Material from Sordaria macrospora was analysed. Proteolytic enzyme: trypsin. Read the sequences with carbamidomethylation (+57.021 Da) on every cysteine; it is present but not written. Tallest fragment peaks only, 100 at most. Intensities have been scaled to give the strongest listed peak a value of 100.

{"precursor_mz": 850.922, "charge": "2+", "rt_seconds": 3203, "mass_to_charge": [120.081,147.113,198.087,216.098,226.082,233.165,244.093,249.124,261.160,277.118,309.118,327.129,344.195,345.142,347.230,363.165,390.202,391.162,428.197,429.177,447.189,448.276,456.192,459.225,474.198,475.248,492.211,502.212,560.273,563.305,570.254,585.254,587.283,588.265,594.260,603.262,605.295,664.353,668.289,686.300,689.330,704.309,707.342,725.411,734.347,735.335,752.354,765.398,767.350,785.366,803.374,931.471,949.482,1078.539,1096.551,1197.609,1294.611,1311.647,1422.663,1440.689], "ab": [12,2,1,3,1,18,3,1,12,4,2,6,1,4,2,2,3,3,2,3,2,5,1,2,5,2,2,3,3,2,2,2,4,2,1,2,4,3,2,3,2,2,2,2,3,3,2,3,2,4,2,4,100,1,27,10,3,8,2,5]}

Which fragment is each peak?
{"147.113": "y1", "347.230": "y3", "448.276": "y4", "563.305": "y5", "664.353": "y6", "765.398": "y7", "949.482": "y9", "475.248": "y9^2", "1096.551": "y10", "1197.609": "y11", "1311.647": "y12", "1440.689": "y13", "261.160": "b2", "390.202": "b3", "605.295": "b5", "752.354": "b6", "931.471": "y9-18", "1078.539": "y10-18", "1294.611": "y12-17", "1422.663": "y13-18", "785.366": "y14-18^2", "587.283": "b5-18", "588.265": "b5-17", "734.347": "b6-18", "735.335": "b6-17", "233.165": "a2", "198.087": "int. NT-18", "216.098": "int. NT", "226.082": "int. EN-18", "244.093": "int. EN", "249.124": "int. TF", "277.118": "int. FE", "327.129": "int. ENT-18", "345.142": "int. ENT", "363.165": "int. NTF", "391.162": "int. FEN", "492.211": "int. FENT", "502.212": "int. PSTTD", "603.262": "int. PSTTDT", "120.081": "F immonium"}

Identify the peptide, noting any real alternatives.
  LFENTFPSTTDTTVK 99%

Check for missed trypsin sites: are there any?
None present.

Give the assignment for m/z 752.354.
m/z 752.354 is b6: the first 6 residues (LFENTF), charge 1+.